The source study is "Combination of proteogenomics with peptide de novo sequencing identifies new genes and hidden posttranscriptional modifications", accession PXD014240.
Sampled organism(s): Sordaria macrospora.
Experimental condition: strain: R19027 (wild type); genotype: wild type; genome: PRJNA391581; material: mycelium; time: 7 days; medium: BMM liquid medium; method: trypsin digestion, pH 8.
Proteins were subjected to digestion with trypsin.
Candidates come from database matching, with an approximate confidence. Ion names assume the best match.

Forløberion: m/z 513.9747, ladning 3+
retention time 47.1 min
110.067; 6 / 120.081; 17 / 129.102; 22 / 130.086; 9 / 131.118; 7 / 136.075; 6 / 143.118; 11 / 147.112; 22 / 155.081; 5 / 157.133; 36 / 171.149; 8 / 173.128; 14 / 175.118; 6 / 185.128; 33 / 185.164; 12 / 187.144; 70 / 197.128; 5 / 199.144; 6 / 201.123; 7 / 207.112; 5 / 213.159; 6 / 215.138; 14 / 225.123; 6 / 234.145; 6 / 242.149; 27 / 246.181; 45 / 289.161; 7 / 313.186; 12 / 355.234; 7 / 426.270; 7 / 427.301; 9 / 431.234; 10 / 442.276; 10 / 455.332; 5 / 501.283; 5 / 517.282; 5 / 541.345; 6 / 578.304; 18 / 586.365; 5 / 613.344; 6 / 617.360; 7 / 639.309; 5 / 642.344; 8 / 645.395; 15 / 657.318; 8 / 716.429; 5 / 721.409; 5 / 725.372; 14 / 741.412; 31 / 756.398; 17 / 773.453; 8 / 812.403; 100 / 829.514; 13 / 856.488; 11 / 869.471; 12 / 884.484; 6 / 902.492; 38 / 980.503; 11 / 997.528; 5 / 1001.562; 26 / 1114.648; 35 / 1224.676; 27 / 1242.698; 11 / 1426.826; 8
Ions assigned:
  246.181 y2
  902.492 y8
  157.133 a2
  1114.648 y10
  185.128 b2
  1001.562 y9
  147.112 y1
  129.102 y1-H2O
  645.395 y6
  313.186 internal AIQ
  1242.698 y11
  130.086 y1-NH3
  773.453 y7
  1426.826 y13
  355.234 internal IQL
  426.270 b4
  884.484 y8-H2O
  613.344 y11-NH3++
  501.283 y9++
Likeliest peptide: LAIQLVEQGKVDVK (0.99)
Modified residues: none
Calculated monoisotopic mass: 1538.9032 Da
Mass error: -0.6 ppm
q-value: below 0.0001
Protein's organism: Sordaria macrospora
Measured neutral mass: 1538.902 Da
Residues the ladder does not order: G9-D12
Likely interfering peptide: TISFFAQGR/2 at m/z 513.77, with y1 175.118, b2 215.138, y4 431.234, y5 578.304, y6 725.372, y7 812.403